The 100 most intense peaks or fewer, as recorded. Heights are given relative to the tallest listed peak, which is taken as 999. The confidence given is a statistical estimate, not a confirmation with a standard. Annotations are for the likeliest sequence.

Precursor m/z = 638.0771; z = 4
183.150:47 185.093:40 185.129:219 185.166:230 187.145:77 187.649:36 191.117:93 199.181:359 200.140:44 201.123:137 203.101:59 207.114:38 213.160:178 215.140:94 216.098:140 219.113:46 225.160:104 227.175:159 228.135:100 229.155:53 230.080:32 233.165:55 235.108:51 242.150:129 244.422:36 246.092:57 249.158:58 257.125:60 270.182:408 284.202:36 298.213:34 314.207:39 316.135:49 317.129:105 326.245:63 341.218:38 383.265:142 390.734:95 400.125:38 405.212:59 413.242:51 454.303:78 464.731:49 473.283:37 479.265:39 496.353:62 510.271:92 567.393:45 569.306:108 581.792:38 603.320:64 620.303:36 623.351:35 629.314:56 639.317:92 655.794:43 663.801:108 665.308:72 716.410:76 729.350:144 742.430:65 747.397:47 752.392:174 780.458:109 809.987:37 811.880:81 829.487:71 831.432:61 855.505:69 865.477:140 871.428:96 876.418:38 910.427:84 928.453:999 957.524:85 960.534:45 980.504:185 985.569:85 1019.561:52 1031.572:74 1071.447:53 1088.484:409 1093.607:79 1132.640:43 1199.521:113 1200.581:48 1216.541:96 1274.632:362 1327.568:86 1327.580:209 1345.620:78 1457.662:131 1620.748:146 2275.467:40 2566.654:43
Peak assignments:
m/z 229.155: y(2)-NH3
m/z 270.182: b(3)
m/z 298.213: internal LIA
m/z 326.245: internal LVL
m/z 383.265: b(4)
m/z 405.212: internal QYL
m/z 464.731: y(7) 2+
m/z 496.353: b(5)
m/z 567.393: b(6)
m/z 569.306: y(4)
m/z 663.801: y(10)-H2O 2+
m/z 729.350: y(11) 2+
m/z 831.432: y(20) 3+
m/z 928.453: y(7)
m/z 1071.447: y(8)-NH3
m/z 1088.484: y(8)
m/z 1199.521: y(9)-NH3
m/z 1216.541: y(9)
m/z 1327.568: y(10)-NH3
m/z 1457.662: y(11)
m/z 1620.748: y(12)
Peptide call: GLVLIAFSQYLQQC(cam)PFDEH(cam)VK - 60% or GLVLIAFSQYLQQC(cam)PFDE(cam)HVK - 10%
Measured neutral mass: 2548.279 Da

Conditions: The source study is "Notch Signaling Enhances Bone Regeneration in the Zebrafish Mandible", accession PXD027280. The biological source of the sample is Danio rerio. Recorded for this sample: material: regenerating mandible tissue. Cleavage enzyme: trypsin. The measurements were made on Q Exactive HF. Fragments with a clear isotope pattern were recalculated as singly charged ions.